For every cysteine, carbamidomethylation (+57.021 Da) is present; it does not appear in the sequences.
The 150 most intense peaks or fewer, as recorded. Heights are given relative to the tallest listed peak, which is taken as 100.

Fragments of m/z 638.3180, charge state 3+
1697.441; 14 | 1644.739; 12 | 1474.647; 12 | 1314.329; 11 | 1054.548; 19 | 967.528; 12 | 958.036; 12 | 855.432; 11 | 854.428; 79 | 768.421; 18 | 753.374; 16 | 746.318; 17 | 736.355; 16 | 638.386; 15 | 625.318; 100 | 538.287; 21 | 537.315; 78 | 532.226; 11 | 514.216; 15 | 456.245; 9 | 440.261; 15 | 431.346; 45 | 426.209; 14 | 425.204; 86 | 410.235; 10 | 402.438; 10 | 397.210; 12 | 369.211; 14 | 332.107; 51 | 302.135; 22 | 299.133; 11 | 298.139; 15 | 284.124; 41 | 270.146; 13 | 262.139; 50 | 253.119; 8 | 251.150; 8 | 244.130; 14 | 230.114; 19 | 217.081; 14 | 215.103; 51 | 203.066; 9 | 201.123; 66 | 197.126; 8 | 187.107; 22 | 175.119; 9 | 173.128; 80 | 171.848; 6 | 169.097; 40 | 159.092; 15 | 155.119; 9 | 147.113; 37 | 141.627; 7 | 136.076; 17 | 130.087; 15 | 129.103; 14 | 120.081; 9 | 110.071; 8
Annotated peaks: 147.113 [y1 +K], 262.139 [y2 +D], 425.204 [y3 +Y], 538.287 [y4 +I], 625.318 [y5 +S], 753.374 [y6 +Q], 854.428 [y7 +T], 1054.548 [y9 +SL], 215.103 [b2 +VD], 302.135 [b3 +S], 746.318 [b7], 129.103 [y1-H2O], 130.087 [y1-NH3], 244.130 [y2-H2O], 736.355 [y6-NH3], 284.124 [b3-H2O], 397.210 [b4-H2O], 187.107 [a2], 173.128 [int. SL-CO], 201.123 [int. SL], 203.066 [int. DS], 217.081 [int. SE], 230.114 [int. TQ], 332.107 [int. SED], 136.076 [imm Y], 426.209 [y3 isotope], 855.432 [y7 isotope]
Suggested sequence: VDSLSEDISLTQSIYDK
Certainty: 99%
Molecular formula: C82H133N19O33
Calculated monoisotopic mass: 1911.9313 Da
Precursor error: +0.4 ppm
Matched intensity: 66%
Protein match: Scavenger receptor class A member 3 (SCARA3, Q6AZY7)
Protein positions: 80-96
Protein's organism: Homo sapiens
Observed mass: 1911.932 Da

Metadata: The sample comes from Homo sapiens. Proteolysis: trypsin. The peptide ions were fragmented by HCD.